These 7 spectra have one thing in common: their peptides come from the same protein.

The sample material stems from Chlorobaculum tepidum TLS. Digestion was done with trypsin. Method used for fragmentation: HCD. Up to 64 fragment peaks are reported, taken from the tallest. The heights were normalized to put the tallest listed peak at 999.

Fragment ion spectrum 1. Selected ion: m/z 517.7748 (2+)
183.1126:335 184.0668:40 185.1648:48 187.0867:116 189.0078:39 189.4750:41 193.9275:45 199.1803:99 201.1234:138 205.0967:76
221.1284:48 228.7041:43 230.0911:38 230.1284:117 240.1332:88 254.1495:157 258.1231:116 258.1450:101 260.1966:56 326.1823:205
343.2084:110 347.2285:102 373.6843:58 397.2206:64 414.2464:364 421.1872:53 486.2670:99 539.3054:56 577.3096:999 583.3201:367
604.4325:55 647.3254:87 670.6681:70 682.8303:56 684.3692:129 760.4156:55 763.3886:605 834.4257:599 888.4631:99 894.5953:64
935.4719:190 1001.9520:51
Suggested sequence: VTAWYAPAR (0.99)
Peak annotations:
343.2084 → y(3)
414.2464 → y(4)
577.3096 → y(5)
763.3886 → y(6)
834.4257 → y(7)
935.4719 → y(8)
201.1234 → b(2)
326.1823 → y(3)-NH3
397.2206 → y(4)-NH3
373.6843 → y(6)-NH3 2+
183.1126 → b(2)-H2O
254.1495 → b(3)-H2O
230.1284 → int AW-CO
240.1332 → int APA
258.1231 → int AW
421.1872 → int AWY
Probably mixed in: FGFTPPNQK/2 at m/z 518.27, with b(2) 205.0967, y(4) 486.2670, y(5) 583.3201, y(6) 684.3692, y(8) 888.4631

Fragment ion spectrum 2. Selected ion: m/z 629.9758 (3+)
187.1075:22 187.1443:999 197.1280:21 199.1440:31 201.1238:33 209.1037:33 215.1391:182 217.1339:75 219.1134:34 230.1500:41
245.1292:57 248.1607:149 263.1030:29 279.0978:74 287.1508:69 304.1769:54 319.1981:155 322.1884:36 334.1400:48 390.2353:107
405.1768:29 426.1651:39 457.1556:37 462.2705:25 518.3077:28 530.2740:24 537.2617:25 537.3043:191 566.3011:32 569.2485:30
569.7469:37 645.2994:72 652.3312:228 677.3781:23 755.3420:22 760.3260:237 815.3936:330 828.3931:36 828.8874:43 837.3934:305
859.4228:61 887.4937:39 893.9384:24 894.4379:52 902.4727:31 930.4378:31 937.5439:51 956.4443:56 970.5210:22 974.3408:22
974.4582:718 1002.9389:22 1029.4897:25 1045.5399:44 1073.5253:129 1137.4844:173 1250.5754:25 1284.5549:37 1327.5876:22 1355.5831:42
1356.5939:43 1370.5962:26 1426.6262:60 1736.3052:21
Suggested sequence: TLFRPEDDVYDFAATK (0.99)
Peak annotations:
248.1607 → y(2)
319.1981 → y(3)
390.2353 → y(4)
537.3043 → y(5)
652.3312 → y(6)
815.3936 → y(7)
1029.4897 → y(9)
837.3934 → y(14) 2+
893.9384 → y(15) 2+
215.1391 → b(2)
518.3077 → b(4)
974.4582 → b(8)
1073.5253 → b(9)
537.2617 → b(9) 2+
230.1500 → y(2)-H2O
187.1075 → y(4)-NH3 2+
755.3420 → y(13)-NH3 2+
828.3931 → y(14)-H2O 2+
828.8874 → y(14)-NH3 2+
197.1280 → b(2)-H2O
956.4443 → b(8)-H2O
187.1443 → a(2)
219.1134 → int FA
263.1030 → int DF
279.0978 → int YD
304.1769 → int FR
334.1400 → int DFA
405.1768 → int DFAA
426.1651 → int YDF
457.1556 → int PEDD
530.2740 → int FRPE

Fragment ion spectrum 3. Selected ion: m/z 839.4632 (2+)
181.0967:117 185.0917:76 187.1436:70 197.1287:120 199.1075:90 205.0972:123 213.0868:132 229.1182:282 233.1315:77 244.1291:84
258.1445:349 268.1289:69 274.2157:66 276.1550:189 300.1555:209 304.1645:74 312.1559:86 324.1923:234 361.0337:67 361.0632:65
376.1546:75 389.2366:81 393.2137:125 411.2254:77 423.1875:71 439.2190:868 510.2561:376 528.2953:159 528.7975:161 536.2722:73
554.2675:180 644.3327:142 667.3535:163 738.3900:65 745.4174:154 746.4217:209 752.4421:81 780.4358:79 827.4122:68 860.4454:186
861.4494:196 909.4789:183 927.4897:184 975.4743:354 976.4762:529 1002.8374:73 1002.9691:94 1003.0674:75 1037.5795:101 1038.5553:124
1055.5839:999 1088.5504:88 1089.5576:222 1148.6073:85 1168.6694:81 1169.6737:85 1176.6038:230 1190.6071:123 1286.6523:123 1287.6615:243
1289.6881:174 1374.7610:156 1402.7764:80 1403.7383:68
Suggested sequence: (-17.03)-QVLDAIPGRNELIEK (0.99)
Peak annotations:
276.1550 → y(2)
389.2366 → y(3)
745.4174 → y(6)
1055.5839 → y(9)
528.2953 → y(9) 2+
1168.6694 → y(10)
324.1923 → b(3)
439.2190 → b(4)
510.2561 → b(5)
1176.6038 → b(11)
1289.6881 → b(12)
1402.7764 → b(13)
258.1445 → y(2)-H2O
1037.5795 → y(9)-H2O
1038.5553 → y(9)-NH3
411.2254 → a(4)
1148.6073 → a(11)
300.1555 → int LDA
554.2675 → int PGRNE
667.3535 → int PGRNEL
528.7975 → y(9) 2+ isotope
1169.6737 → y(10) isotope

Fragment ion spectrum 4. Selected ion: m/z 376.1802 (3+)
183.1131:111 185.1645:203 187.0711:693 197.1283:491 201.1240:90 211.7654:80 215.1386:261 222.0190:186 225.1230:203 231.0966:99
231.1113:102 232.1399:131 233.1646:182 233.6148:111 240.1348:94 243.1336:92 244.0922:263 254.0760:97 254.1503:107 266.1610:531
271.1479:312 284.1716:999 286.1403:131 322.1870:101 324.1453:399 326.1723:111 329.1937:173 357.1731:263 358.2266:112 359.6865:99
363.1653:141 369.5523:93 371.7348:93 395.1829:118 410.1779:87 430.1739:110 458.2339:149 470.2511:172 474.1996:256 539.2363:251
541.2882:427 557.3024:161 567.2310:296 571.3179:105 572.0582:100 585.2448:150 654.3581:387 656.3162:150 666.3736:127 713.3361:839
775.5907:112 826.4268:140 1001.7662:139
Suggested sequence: GGGELGDAWHK (0.99)
Peak annotations:
284.1716 → y(2)
470.2511 → y(3)
541.2882 → y(4)
271.1479 → y(4) 2+
656.3162 → y(5)
713.3361 → y(6)
357.1731 → y(6) 2+
826.4268 → y(7)
266.1610 → y(2)-H2O
244.0922 → int GGE
286.1403 → int LGD
395.1829 → int AWH
430.1739 → int GDAW

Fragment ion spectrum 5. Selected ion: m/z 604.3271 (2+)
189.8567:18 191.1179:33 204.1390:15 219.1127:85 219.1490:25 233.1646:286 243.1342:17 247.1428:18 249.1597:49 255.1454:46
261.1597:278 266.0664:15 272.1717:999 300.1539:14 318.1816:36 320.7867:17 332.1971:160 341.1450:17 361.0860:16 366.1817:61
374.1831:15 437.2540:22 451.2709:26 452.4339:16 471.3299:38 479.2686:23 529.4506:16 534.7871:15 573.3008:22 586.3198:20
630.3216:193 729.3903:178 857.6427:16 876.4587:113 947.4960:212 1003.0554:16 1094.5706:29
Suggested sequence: IFAFVGSVDPR (0.99)
Peak annotations:
272.1717 → y(2)
573.3008 → y(5)
630.3216 → y(6)
729.3903 → y(7)
876.4587 → y(8)
947.4960 → y(9)
1094.5706 → y(10)
261.1597 → b(2)
332.1971 → b(3)
479.2686 → b(4)
255.1454 → y(2)-NH3
233.1646 → a(2)
451.2709 → a(4)
191.1179 → int FA-CO
219.1127 → int FA
219.1490 → int FV-CO
247.1428 → int FV
318.1816 → int AFV
366.1817 → int FAF

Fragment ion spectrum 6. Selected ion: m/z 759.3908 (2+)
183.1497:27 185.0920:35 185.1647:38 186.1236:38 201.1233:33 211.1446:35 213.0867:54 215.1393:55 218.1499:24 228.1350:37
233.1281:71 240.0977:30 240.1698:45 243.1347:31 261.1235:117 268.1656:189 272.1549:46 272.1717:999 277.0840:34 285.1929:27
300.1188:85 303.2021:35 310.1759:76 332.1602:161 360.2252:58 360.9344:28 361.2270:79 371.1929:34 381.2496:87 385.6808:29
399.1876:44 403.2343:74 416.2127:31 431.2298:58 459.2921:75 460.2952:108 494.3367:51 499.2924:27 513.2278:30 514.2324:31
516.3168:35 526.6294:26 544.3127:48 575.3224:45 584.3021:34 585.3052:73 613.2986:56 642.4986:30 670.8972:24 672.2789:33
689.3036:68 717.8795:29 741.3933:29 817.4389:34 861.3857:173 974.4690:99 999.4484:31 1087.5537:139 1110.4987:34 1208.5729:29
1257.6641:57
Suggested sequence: YPAVLITAGMNDPR (0.99)
Peak annotations:
272.1717 → y(2)
689.3036 → y(6)
861.3857 → y(8)
974.4690 → y(9)
1087.5537 → y(10)
1257.6641 → y(12)
261.1235 → b(2)
332.1602 → b(3)
431.2298 → b(4)
544.3127 → b(5)
672.2789 → y(6)-NH3
585.3052 → y(11)-NH3 2+
233.1281 → a(2)
403.2343 → a(4)
516.3168 → a(5)
185.0920 → int DP-CO
213.0867 → int DP
215.1393 → int IT
268.1656 → int PAV
381.2496 → int PAVL
494.3367 → int PAVLI

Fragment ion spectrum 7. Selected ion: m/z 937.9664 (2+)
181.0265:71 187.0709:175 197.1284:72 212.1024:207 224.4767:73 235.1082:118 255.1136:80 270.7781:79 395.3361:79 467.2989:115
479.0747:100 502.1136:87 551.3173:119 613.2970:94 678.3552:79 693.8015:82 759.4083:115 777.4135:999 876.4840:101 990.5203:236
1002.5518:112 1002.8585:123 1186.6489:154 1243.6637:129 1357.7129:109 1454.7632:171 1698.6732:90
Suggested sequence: GEFSPNGPVNVPEFGTVK (0.99)
Peak annotations:
551.3173 → y(5)
777.4135 → y(7)
876.4840 → y(8)
990.5203 → y(9)
1186.6489 → y(11)
1243.6637 → y(12)
1357.7129 → y(13)
1454.7632 → y(14)
187.0709 → b(2)
759.4083 → y(7)-H2O
197.1284 → int PV
212.1024 → int PN
235.1082 → int FS

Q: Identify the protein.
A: prolyl oligopeptidase (CT1301, Q8KCV9).

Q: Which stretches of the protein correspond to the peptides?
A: QVLDAIPGRNELIEK (45-59), IFAFVGSVDPR (247-257), VTAWYAPAR (258-266), TLFRPEDDVYDFAATK (277-292), GGGELGDAWHK (500-510), GEFSPNGPVNVPEFGTVK (580-597), YPAVLITAGMNDPR (620-633).

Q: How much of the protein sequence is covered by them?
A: Sequence coverage: 94/695 residues, 14%.